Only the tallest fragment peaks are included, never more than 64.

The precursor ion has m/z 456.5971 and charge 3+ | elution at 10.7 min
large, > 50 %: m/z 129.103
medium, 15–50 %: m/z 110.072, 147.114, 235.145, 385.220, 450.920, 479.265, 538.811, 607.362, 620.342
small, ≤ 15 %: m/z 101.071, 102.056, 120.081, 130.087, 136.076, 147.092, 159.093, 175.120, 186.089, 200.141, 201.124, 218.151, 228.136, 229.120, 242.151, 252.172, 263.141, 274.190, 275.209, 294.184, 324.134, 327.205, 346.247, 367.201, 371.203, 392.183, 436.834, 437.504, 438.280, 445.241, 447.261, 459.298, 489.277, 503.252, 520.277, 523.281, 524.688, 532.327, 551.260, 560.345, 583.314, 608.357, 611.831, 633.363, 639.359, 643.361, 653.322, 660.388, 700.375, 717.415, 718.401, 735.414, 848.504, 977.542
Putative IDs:
* KYVEIQKGQFK, 0.99
PTMs: none
Molecular formula: C64H102N16O17
Precursor error: +6.3 ppm
Share of listed intensity explained: 52%
Bonds covered: 9 of 10
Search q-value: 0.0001
Taxon: Acididesulfobacillus acetoxydans
Order not shown by the fragments: G8-Q9
Peaks accounted for:
  147.114 y1+
  294.184 y2+
  479.265 y4+
  607.362 y5+
  735.414 y6+
  848.504 y7+
  977.542 y8+
  489.277 y8++
  538.811 y9++
  620.342 y10++
  520.277 b4+
  633.363 b5+
  129.103 y1-H2O+
  130.087 y1-NH3+
  718.401 y6-NH3+
  611.831 y10-NH3++
  503.252 b4-NH3+
  450.920 prec-NH3+++
  392.183 internal YVE
  101.071 immonium Q
  102.056 immonium E
  120.081 immonium F
  136.076 immonium Y

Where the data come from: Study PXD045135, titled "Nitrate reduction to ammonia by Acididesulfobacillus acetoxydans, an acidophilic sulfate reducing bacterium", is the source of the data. This one is from Acididesulfobacillus acetoxydans. Sample conditions: strain: DSM 29876; material: cells; medium: anoxic basal medium with glycerol and yeast extract; time: mid-exponential phase; treatment: sulfate as electron acceptor (20 mM sulfate). Enzyme: trypsin. Note that the data were acquired on Orbitrap Exploris 480 with HCD fragmentation.